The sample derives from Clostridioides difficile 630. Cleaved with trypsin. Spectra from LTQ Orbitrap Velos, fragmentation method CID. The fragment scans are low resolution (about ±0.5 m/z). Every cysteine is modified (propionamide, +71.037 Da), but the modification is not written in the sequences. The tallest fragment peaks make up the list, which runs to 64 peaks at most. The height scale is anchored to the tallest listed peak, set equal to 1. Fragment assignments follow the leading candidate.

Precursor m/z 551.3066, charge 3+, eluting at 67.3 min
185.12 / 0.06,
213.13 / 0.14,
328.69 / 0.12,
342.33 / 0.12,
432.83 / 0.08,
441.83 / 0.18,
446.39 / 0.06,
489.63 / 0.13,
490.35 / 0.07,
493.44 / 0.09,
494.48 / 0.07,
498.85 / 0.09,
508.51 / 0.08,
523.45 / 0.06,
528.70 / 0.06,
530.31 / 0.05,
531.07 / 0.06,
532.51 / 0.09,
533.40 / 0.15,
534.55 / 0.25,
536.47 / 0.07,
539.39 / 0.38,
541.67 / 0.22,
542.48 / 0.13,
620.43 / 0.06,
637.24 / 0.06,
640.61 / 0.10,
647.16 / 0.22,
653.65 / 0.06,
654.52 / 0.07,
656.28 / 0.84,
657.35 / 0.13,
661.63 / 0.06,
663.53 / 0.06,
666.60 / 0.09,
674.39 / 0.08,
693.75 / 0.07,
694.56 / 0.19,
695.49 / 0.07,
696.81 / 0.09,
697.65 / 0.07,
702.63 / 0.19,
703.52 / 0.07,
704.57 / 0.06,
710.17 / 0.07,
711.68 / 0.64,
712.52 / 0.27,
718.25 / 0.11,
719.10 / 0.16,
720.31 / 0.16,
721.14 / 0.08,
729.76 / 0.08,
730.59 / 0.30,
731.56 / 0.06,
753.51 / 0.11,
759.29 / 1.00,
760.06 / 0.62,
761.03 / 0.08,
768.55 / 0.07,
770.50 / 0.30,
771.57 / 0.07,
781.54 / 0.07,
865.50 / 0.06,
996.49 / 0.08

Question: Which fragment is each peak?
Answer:
y3 +WLK: 446.39
y5 +PL: 656.28
y5²⁺: 328.69
y6 +N: 770.50
y12²⁺: 720.31
b2 +VI: 213.13
b3 +E: 342.33
b7: 781.54
b8²⁺ +T: 441.83
b9 +N: 996.49
b9²⁺: 498.85
b12²⁺ +PLW: 696.81
b8-H2O²⁺: 432.83
a2: 185.12
b13²⁺ or y6-NH3: 753.51
y5 iso1: 657.35
y6 iso1: 771.57

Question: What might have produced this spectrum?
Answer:
1) VIEPLNDTNPLWLK: firm

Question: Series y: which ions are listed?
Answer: y3, y5, y6 and y12.

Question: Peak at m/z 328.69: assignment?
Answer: For m/z 328.69, the assignment is y5²⁺: the last 5 residues (PLWLK), charge 2+.

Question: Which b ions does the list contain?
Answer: b2, b3, b7, b8, b9 and b12.

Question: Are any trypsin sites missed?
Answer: No site was missed.